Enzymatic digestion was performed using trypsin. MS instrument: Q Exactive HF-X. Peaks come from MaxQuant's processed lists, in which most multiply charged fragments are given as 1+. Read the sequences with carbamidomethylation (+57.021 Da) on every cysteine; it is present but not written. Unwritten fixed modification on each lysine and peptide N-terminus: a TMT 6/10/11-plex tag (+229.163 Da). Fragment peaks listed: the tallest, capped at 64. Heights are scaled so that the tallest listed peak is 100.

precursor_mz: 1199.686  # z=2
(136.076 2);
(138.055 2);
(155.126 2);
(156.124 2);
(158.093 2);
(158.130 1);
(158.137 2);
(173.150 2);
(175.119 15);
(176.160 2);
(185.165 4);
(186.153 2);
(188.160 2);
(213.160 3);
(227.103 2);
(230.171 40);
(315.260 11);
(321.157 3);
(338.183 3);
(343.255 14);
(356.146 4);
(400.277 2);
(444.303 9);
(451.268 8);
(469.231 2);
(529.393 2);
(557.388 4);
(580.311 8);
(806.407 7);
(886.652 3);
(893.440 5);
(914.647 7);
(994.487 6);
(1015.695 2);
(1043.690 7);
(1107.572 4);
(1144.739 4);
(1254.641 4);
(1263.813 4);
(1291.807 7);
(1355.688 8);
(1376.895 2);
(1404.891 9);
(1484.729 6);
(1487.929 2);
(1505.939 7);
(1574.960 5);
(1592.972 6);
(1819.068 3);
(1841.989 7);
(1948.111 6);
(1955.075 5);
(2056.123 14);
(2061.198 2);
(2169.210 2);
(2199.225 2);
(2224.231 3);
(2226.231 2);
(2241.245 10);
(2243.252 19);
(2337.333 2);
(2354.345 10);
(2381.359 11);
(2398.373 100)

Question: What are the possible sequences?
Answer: ITLKETFLTSPEELYR (very strong)

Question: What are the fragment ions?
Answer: imm Y at 136.08 | y1-NH3 at 158.09 | y1 at 175.12 | PE internal at 227.10 | cleaved tag at 230.17 | a1 at 315.26 | y2-NH3 at 321.16 | y2 at 338.18 | b1 at 343.26 | PEE internal at 356.15 | b2 at 444.30 | y3 at 451.27 | PEEL internal at 469.23 | a3 at 529.39 | b3 at 557.39 | y4 at 580.31 | y6 at 806.41 | a4 at 886.65 | y7 at 893.44 | b4 at 914.65 | y8 at 994.49 | a5 at 1015.70 | b5 at 1043.69 | y9 at 1107.57 | b6 at 1144.74 | y10 at 1254.64 | a7 at 1263.81 | b7 at 1291.81 | y11 at 1355.69 | a8 at 1376.90 | b8 at 1404.89 | y12 at 1484.73 | b9-H2O at 1487.93 | b9 at 1505.94 | b10-H2O at 1574.96 | b10 at 1592.97 | b12 at 1819.07 | y13 at 1841.99 | b13 at 1948.11 | y14 at 1955.08 | y15 at 2056.12 | b14 at 2061.20 | parent at 2398.37